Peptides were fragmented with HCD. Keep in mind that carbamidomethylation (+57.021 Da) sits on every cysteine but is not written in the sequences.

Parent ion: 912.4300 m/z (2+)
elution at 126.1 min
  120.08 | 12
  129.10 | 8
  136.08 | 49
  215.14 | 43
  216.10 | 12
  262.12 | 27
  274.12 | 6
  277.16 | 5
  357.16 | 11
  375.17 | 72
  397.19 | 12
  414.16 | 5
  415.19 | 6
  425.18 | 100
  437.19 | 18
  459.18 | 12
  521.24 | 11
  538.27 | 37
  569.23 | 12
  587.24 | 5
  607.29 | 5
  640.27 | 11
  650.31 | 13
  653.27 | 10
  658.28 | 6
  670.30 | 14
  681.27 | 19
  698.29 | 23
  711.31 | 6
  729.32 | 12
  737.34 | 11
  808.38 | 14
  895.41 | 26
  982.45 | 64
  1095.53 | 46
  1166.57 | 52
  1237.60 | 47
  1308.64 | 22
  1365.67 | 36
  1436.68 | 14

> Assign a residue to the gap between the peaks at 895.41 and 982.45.
The two peaks differ by 87.04; this matches serine (S), residue mass 87.03.

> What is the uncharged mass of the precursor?
1822.845 Da. Working: subtract the proton mass 1.00728 from the m/z, then multiply by 2.

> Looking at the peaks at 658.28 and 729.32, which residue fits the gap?
The separation is 71.04, consistent with alanine (A) at residue mass 71.04.

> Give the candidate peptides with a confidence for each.
GDSGAAGAAALSSASSETGTR (highly likely, 90%)

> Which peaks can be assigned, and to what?
SGA internal 216.10, b6+ 459.18, b8-H2O+ 569.23, b8+ 587.24, b9-H2O+ 640.27, y6+ 650.31, b9+ 658.28, b10-H2O+ 711.31, b10+ 729.32, y7+ 737.34, y8+ 808.38, y9+ 895.41, y10+ 982.45, y11+ 1095.53, y12+ 1166.57, y13+ 1237.60, y14+ 1308.64, y15+ 1365.67

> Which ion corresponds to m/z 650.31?
The signal at m/z 650.31 corresponds to y6+, namely the last 6 residues (SETGTR), charge 1+.

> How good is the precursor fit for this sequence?
From the calculated m/z, 912.4219, an error of +8.8 ppm follows.

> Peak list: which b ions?
b6, b8, b9 and b10.

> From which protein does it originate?
Scaffold attachment factor B1 (SAFB, Q15424), residues 9 to 29.